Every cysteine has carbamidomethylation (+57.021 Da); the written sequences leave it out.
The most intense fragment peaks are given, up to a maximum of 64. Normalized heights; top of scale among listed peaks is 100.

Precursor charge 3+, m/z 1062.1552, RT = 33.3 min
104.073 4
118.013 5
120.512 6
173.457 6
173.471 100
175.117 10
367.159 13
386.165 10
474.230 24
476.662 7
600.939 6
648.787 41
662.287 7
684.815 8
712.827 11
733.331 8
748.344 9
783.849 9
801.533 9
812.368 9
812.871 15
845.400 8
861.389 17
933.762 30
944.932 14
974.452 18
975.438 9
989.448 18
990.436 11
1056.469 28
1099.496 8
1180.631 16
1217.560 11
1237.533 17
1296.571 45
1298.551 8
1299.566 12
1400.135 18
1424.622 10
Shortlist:
  GPSGSPGPDGNKGEPGAVGAAGAP[+15.9949]GHQGAAGMP[+15.9949]GER (confidence 40%)
  anything else (confidence 60%)
Neutral mass: 3183.444 Da
Explained peaks: 175.117 = y1 | 367.159 = y7(2+) | 386.165 = b5 | 474.230 = y4 | 648.787 = y13(2+) | 662.287 = y6 | 712.827 = y15(2+) | 733.331 = y7 | 748.344 = y16(2+) | 783.849 = y17(2+) | 812.368 = y18(2+) | 812.871 = y18(2+) isotope | 845.400 = b20(2+) | 861.389 = y9 | 944.932 = b23(2+) | 974.452 = y22(2+) | 989.448 = y10 | 1056.469 = precursor-NH3(3+) | 1217.560 = b29-H2O(2+) | 1237.533 = b14 | 1296.571 = y13 | 1400.135 = y31(2+) | 1424.622 = y15

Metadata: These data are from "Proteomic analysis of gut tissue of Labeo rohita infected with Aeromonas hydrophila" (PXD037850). Organism(s): Labeo rohita. Conditions of this sample: material: intestine tissue; treatment: vehicle (PBS injection); time: 48 hours post infection. The digest was prepared with trypsin. Instrument used: Orbitrap Fusion. Fragmentation used: HCD.